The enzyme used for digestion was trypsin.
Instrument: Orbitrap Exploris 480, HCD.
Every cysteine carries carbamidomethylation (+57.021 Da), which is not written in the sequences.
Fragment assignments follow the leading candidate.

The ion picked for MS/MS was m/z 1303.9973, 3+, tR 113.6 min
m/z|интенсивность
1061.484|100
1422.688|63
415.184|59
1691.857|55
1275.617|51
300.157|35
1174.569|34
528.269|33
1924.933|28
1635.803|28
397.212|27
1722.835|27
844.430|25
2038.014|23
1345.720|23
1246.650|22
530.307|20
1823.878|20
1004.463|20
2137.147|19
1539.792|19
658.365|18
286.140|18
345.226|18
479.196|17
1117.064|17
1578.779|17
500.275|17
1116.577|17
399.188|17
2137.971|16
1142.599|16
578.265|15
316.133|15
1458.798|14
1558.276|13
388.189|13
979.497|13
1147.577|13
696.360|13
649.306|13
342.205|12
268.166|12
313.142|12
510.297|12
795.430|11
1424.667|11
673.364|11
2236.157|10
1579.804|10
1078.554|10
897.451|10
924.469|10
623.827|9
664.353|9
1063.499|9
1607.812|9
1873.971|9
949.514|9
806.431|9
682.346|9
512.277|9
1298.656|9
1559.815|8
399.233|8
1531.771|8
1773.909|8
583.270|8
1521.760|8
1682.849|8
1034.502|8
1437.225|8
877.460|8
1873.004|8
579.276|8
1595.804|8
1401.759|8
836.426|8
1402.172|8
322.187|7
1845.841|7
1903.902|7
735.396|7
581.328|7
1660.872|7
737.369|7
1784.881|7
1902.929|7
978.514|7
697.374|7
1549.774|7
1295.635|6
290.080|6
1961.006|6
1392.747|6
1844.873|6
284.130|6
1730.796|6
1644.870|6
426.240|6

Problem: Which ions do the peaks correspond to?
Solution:
345.226	y3
530.307	y5
658.365	y6
844.430	y8
1004.463	y9
1061.484	y10
1174.569	y11
1275.617	y12
1422.688	y13
1521.760	y14
1578.779	y15
1635.803	y16
1722.835	y17
1823.878	y18
1924.933	y19
2038.014	y20
2236.157	y22
1437.225	y29^2+
1558.276	y31^2+
1607.812	y32^2+
1691.857	y34^2+
1784.881	y36^2+
342.205	b3
528.269	b5
696.360	b7
795.430	b8
924.469	b9
1773.909	b18
579.276	y11-NH3^2+
1549.774	y31-NH3^2+
1682.849	y34-H2O^2+
500.275	a5
268.166	int. PAV
286.140	int. DIG
300.157	int. IGE
397.212	int. IGEP
415.184	int. DIGE
510.297	int. PAVEI
581.328	int. PAVEIA

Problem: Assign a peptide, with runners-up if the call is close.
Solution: IDIGEPAVEIASGGDHLVVLTTSGGVFTLGCGEQGQLGR (high, 99%)

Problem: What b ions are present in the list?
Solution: b3, b5, b7, b8, b9 and b18.

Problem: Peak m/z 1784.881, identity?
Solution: Ion: y36^2+. m/z: 1784.881. Corresponds to the last 36 residues (GEPAVEIASGGDHLVVLTTSGGVFTLGCGEQGQLGR), charge 2+.

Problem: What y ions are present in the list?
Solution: y3, y5, y6, y8, y9, y10, y11, y12, y13, y14, y15, y16, y17, y18, y19, y20, y22, y29, y31, y32, y34 and y36.